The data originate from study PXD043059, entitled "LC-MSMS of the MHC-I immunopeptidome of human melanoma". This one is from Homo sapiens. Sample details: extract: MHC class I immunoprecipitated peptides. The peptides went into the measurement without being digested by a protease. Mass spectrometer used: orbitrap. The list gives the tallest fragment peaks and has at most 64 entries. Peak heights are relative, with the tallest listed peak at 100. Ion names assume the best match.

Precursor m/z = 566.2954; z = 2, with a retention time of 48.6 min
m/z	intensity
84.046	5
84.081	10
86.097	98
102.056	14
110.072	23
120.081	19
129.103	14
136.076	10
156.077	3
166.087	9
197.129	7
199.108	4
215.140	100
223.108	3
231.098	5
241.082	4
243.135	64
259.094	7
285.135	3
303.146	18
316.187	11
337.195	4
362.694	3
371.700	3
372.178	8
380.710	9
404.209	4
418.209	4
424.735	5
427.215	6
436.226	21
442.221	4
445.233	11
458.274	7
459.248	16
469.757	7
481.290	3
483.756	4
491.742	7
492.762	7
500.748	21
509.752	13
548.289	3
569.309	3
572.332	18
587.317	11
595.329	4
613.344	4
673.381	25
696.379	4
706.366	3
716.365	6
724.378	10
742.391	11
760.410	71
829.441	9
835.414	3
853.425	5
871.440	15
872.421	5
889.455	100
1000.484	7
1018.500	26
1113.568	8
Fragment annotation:
84.046 E-H2O immonium
86.097 L/I immonium
102.056 E immonium
110.072 H immonium
120.081 F immonium
166.087 y1
215.140 a2
231.098 internal EE-CO
241.082 internal EE-H2O
243.135 b2
259.094 internal EE
285.135 y2-H2O
303.146 y2
337.195 y5^2
371.700 y6-H2O^2
372.178 b3
380.710 y6^2
436.226 y7-H2O^2
442.221 y3-NH3
445.233 y7^2
458.274 internal STIR
459.248 y3
483.756 b8^2
500.748 y8-H2O^2
509.752 y8^2
572.332 y4
673.381 y5
760.410 y6
829.441 b7
871.440 y7-H2O
872.421 y7-NH3
889.455 y7
1000.484 y8-H2O
1018.500 y8
Sequences that fit: {"LEESTIRHF": "99%"}
Modifications: none
Monoisotopic mass: 1130.5720 Da
Precursor error: +3.7 ppm
Share of listed intensity explained: 81%
Protein match: Angiomotin-like protein 1 (AMOTL1, Q8IY63)
Observed mass: 1130.576 Da